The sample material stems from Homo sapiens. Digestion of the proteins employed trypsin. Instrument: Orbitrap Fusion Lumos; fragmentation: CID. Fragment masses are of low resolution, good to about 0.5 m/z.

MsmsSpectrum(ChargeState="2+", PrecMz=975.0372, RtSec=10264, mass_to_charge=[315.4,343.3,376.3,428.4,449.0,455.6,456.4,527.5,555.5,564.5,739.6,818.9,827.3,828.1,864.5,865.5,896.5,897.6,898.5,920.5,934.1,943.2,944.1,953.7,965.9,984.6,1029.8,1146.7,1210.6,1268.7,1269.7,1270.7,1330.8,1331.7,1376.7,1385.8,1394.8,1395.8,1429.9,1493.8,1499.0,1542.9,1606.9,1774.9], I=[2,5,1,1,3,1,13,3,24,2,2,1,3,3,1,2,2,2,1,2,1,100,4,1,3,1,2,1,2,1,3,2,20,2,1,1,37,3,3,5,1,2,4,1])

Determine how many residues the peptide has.
15 amino acid residues.

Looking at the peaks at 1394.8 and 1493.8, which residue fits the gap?
The spacing comes out at 99.0. That corresponds to valine (V), residue mass 99.1.

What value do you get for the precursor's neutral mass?
1948.060 Da. Working: subtract the proton mass 1.00728 from the m/z, then multiply by 2.

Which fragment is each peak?
m/z 564.5: y4
m/z 1394.8: y12
m/z 1493.8: y13
m/z 1606.9: y14
m/z 343.3: b1
m/z 456.4: b2
m/z 555.5: b3
m/z 739.6: b5
m/z 1385.8: b11
m/z 1376.7: y12-H2O
m/z 315.4: a1
m/z 428.4: a2
m/z 527.5: a3
m/z 1395.8: y12 isotope

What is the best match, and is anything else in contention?
[TMT6plex]-LLVPSPEGM[Oxidation]SEIYLR
Confidence: firm